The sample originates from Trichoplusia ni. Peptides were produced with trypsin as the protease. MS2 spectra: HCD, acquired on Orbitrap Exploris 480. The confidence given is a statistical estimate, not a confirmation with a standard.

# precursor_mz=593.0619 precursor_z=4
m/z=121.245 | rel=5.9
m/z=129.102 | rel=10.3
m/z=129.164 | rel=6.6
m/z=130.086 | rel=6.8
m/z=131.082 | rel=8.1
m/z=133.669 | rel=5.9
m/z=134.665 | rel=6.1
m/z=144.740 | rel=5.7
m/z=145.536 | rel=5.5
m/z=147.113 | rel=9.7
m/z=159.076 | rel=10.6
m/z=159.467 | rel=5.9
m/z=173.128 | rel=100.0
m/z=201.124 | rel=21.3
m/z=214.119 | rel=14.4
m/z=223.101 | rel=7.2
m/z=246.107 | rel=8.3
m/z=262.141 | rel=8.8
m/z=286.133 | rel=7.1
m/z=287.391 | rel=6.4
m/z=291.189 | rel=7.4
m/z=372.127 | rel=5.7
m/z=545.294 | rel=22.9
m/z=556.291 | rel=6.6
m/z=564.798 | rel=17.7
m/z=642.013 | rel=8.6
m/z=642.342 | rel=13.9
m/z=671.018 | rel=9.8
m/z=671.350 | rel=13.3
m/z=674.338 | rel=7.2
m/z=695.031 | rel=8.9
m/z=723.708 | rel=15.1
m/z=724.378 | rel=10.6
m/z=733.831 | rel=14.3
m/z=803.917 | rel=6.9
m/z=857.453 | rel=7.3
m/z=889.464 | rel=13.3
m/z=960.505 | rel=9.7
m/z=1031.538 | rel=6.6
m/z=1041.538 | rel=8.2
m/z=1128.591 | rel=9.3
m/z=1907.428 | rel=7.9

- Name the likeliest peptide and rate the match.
  1) SLSASPGRTLSPSPAASKEPSVDK | high

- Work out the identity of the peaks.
  173.128 a2+; 545.294 y5+; 201.124 b2+; 564.798 y11++; 723.708 y22+++; 642.342 y19+++ 13C; 889.464 y8+; 671.350 y20+++ 13C; 159.076 int SA; 129.102 y1-H2O+; 671.018 y20+++; 960.505 y9+; 147.113 y1+; 1128.591 y11+; 262.141 y2+; 642.013 y19+++; 246.107 int SAS; 1041.538 y21++; 131.082 int SA-CO; 857.453 b9+; 674.338 y6+; 130.086 y1-NH3+; 1031.538 y10+; 556.291 y11-NH3++

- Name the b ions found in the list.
  b2 and b9.

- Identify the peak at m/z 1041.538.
  The ion at m/z 1041.538 is y21++, corresponding to the last 21 residues (ASPGRTLSPSPAASKEPSVDK), charge 2+.